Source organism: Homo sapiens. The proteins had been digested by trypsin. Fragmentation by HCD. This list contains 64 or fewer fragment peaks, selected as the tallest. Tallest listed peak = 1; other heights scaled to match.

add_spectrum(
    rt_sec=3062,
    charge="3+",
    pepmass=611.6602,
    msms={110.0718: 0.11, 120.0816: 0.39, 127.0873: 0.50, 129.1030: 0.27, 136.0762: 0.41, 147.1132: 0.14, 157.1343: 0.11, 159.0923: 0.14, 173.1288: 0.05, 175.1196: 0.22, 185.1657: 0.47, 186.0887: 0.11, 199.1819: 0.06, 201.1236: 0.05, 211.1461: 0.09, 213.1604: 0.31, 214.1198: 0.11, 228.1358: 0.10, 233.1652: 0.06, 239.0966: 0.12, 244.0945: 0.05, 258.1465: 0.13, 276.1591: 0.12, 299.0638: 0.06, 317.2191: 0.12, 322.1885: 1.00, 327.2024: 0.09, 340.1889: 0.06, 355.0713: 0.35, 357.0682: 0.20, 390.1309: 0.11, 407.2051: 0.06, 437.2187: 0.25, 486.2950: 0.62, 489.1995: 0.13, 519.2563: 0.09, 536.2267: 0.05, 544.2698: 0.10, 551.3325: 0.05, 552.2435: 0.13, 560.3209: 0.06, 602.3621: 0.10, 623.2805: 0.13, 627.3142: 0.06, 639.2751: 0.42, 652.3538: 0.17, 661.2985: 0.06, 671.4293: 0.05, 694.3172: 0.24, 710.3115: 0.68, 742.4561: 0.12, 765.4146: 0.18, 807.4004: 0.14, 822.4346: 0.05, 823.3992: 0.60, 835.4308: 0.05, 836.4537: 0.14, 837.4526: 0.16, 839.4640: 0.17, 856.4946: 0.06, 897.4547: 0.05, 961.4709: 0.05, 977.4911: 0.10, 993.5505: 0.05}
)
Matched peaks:
120.0816 imm. F
175.1196 y1+
185.1657 a2+
186.0887 int NA
213.1604 b2+
214.1198 int VN
228.1358 int NI
322.1885 y2+
327.2024 int VNI
437.2187 y3+
552.2435 y4+
639.2751 y5+
710.3115 y6+
822.4346 b8-NH3+
823.3992 y7+
839.4640 b8+
Best hit: LVVNIDNAK(carb)LASDDFR
Conf.: 85%
Runners-up: (carb)-LVVNIDNAKLASDDFR - 10%
Calculated monoisotopic mass: 1831.9428 Da
Precursor mass error: +8.7 ppm
Cleavages seen: 9 of 15
Residues whose order the peaks leave open: L1-V2, V3-A8